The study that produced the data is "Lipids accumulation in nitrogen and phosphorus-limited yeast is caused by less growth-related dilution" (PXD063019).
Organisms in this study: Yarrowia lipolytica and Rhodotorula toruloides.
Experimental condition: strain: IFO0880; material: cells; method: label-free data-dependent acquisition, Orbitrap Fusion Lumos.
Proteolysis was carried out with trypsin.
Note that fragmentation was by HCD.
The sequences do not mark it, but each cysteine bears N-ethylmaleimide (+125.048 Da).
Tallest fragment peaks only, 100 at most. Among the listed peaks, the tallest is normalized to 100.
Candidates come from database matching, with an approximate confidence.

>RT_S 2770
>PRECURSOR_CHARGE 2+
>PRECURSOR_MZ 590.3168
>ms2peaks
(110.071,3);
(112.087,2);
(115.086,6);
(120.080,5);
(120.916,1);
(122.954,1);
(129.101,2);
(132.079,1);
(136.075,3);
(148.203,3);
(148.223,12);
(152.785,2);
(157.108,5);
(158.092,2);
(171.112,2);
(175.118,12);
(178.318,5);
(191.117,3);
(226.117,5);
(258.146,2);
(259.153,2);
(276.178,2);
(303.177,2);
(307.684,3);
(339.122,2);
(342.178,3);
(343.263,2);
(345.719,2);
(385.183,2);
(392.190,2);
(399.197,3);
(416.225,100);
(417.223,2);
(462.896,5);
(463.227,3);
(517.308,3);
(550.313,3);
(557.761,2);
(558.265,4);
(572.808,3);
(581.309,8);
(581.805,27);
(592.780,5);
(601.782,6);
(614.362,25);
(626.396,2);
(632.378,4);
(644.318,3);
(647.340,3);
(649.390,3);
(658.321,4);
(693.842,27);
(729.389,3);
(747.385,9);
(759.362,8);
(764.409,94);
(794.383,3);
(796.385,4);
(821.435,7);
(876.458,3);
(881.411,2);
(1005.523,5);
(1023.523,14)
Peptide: RFFVVDGPSR 99%
Molecular formula: C54H82N16O14 | Monoisotopic mass: 1178.6196 Da | Error: -0.5 ppm | Explained intensity: 62% | Cleavages seen: 8 of 9 | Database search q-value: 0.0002 | Stretches of unproven order: P8-S9
Matched peaks:
m/z 112.09: R-17 immonium
m/z 120.08: F immonium
m/z 157.11: y1-18
m/z 158.09: y1-17
m/z 175.12: y1
m/z 276.18: a2
m/z 342.18: y3-17
m/z 399.20: y4-17
m/z 416.23: y4
m/z 550.31: b4
m/z 581.31: precursor-18(2+)
m/z 581.81: precursor-17(2+)
m/z 649.39: b5
m/z 729.39: y7
m/z 747.39: b6-17
m/z 764.41: b6
m/z 821.44: b7
m/z 876.46: y8
m/z 1005.52: b9
m/z 1023.52: y9